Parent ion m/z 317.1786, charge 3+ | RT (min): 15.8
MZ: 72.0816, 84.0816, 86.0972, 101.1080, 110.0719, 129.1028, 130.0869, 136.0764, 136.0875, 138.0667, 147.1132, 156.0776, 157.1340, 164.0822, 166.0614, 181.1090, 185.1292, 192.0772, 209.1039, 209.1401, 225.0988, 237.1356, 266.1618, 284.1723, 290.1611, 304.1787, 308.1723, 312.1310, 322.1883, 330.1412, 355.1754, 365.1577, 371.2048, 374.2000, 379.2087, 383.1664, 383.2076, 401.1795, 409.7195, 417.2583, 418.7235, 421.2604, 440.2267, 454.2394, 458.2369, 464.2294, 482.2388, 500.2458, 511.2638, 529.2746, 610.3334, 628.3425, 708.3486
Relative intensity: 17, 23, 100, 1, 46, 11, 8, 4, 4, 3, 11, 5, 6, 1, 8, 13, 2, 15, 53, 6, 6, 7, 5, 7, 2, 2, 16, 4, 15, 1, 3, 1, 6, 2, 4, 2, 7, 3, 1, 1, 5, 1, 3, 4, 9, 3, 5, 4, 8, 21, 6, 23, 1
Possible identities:
1. LAHVASSHK: confident, 99%
Mods: none
Elemental formula: C41H68N14O12
Calculated monoisotopic mass: 948.5141 Da
Share of listed intensity explained: 87%
Bond coverage: 8 of 8
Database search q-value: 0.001
Neutral mass: 948.514 Da
Cleavage: one end was not made by the enzyme
Peak labels: 72.0816 Imm-V | 84.0816 Imm-K-NH3 | 86.0972 Imm-L/I | 101.1080 Imm-K | 110.0719 Imm-H | 129.1028 y1-H2O | 130.0869 y1-NH3 | 147.1132 y1 | 157.1340 a2 | 181.1090 internal-AH-CO | 185.1292 b2 | 209.1039 internal-AH | 209.1401 internal-HV-CO | 225.0988 internal-SH | 237.1356 internal-HV | 266.1618 y2-H2O | 284.1723 y2 | 304.1787 b3-H2O | 308.1723 internal-AHV | 312.1310 internal-SSH | 322.1883 b3 | 371.2048 y3 | 374.2000 y7-H2O(2+) | 379.2087 internal-AHVA | 383.1664 internal-ASSH | 383.2076 y7(2+) | 409.7195 y8-H2O(2+) | 418.7235 y8(2+) | 421.2604 b4 | 440.2267 y4-H2O | 458.2369 y4 | 511.2638 y5-H2O | 529.2746 y5 | 610.3334 y6-H2O | 628.3425 y6

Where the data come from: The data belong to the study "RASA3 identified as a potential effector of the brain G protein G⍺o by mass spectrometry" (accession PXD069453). The sample material stems from Mus musculus. Experimental condition: material: whole brain lysate immunoprecipitate; treatment: anti-Gαo IP, GTPγS; dose: 100 µM nucleotide; extract: gel plug in-gel tryptic digest. Cleavage enzyme: trypsin. The spectra were recorded on Q Exactive Plus.